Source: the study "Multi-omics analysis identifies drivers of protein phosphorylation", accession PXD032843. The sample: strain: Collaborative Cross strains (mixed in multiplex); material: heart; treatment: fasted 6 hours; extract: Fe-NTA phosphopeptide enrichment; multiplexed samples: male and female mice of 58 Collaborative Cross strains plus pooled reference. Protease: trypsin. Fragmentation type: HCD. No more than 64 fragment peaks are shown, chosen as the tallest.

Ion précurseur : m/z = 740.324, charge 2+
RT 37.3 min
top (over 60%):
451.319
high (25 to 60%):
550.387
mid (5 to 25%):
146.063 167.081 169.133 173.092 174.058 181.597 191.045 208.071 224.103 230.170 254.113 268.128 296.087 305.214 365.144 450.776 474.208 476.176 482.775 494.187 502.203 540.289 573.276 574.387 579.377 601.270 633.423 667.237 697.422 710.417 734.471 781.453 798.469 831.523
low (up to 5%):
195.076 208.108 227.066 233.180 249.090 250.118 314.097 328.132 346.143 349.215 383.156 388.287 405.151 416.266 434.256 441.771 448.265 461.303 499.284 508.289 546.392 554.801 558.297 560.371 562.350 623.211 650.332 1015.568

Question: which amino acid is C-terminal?
K = lysine.

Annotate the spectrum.
451.32 y(1) +K[TMTpro] | 550.39 y(2) +V | 697.42 y(3) +M[Oxidation] | 798.47 y(4) +T | 448.27 y(5)^2 +P | 174.06 b(1) +[Acetyl]-M | 633.42 y(3)-CH4SO | 734.47 y(4)-CH4SO | 831.52 y(5)-CH4SO | 416.27 y(5)-CH4SO^2 | 482.78 y(6)-H3PO4^2 | 540.29 y(7)-H3PO4^2 | 146.06 a(1) | 328.13 internal PTM[Oxidation]-H2O | 346.14 internal PTM[Oxidation] | 305.21 whole tag

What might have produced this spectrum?
* [Acetyl]-MEDS[Phospho]PTM[Oxidation]VK[TMTpro] (confidence 99%)

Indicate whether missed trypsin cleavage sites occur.
None were missed.

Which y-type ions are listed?
y1, y2, y3, y4 and y5.

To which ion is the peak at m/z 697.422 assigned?
The signal at m/z 697.422 is annotated y(3): the last 3 residues (MVK), charge 1+.